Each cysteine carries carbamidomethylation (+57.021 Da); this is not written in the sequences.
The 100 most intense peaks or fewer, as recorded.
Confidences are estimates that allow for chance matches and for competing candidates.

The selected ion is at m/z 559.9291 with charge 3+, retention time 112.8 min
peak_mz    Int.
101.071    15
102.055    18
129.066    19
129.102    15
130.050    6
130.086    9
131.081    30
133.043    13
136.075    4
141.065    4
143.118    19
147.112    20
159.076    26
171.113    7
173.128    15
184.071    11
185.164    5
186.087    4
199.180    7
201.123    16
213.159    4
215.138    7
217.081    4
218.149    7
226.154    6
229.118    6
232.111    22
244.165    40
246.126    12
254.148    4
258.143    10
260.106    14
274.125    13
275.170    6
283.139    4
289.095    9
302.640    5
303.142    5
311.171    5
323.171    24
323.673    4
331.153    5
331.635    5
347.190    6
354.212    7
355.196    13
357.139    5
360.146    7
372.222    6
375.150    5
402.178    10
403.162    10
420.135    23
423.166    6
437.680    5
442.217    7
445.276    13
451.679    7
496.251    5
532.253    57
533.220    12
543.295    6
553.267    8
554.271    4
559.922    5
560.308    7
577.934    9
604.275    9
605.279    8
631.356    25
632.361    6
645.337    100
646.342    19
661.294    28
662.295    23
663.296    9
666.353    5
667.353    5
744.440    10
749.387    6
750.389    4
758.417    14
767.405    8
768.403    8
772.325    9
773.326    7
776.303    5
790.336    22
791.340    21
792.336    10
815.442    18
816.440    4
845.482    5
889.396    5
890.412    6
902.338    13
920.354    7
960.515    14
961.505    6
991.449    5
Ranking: {"CVCLEGGSGIICQPK": 0.99}
PTMs: only the fixed ones
Chemical formula: C68H116N20O23S3
Calculated monoisotopic mass: 1676.7684 Da
From protein: Mucin-2 (MUC2, Q02817)
Species: Homo sapiens
Residues the ladder does not order: C1-V2, E5-G7
What each peak is: 147.112 (y1); 244.165 (y2); 372.222 (y3); 532.253 (y4); 645.337 (y5); 323.171 (y5(2+)); 758.417 (y6); 815.442 (y7); 260.106 (b2); 420.135 (b3); 533.220 (b4); 776.303 (b7); 920.354 (b9); 129.102 (y1-H2O); 130.086 (y1-NH3); 226.154 (y2-H2O); 354.212 (y3-H2O); 355.196 (y3-NH3); 133.043 (a1); 232.111 (a2); 258.143 (internal SGI); 402.178 (internal ICQ); 403.162 (internal CLE); 101.071 (imm. Q); 102.055 (imm. E); 323.673 (y5(2+) iso1); 646.342 (y5 iso1); 816.440 (y7 iso1)
Another precursor seems to contribute: GAGTGGLGLTVEGPCEAK, 3+, precursor 558.61. Ions: 129.066 (b2); 186.087 (b3); 218.149 (y2); 347.190 (y3); 604.275 (y5); 661.294 (y6); 790.336 (y7)

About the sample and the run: This sample is of Homo sapiens origin. Conditions of this sample: material: colorectal tissue, microdissected cells (FFPE); clinical group: normal mucosa. Tandem mass spectra were obtained by HCD.